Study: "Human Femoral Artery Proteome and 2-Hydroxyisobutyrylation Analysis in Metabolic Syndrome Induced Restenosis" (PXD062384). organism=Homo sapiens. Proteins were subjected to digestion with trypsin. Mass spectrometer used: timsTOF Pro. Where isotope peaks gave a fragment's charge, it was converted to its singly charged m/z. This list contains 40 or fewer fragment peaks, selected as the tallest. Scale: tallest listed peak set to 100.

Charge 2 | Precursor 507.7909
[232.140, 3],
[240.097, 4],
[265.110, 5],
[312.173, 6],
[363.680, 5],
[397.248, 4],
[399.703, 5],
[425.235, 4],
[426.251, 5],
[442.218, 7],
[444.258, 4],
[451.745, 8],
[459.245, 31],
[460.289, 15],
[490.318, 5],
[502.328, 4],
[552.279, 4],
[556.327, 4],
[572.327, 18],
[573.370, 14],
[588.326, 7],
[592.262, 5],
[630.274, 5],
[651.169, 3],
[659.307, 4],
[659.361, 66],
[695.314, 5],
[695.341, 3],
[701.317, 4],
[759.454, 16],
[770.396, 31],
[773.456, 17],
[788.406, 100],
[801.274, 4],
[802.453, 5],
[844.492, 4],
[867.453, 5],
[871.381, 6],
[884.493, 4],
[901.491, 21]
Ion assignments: 312.173 = y2, 425.235 = b4-H2O, 442.218 = y3-NH3, 459.245 = y3, 556.327 = b5, 572.327 = y4, 659.361 = y5, 770.396 = y6-H2O, 788.406 = y6, 901.491 = y7
ID: LLESIFHR (confidence 0.99)
Theoretical neutral mass: 1013.5658 Da
Mass error: +1.4 ppm
Share of listed intensity explained: 61%
Organism: Homo sapiens
Stretches of unproven order: H7-R8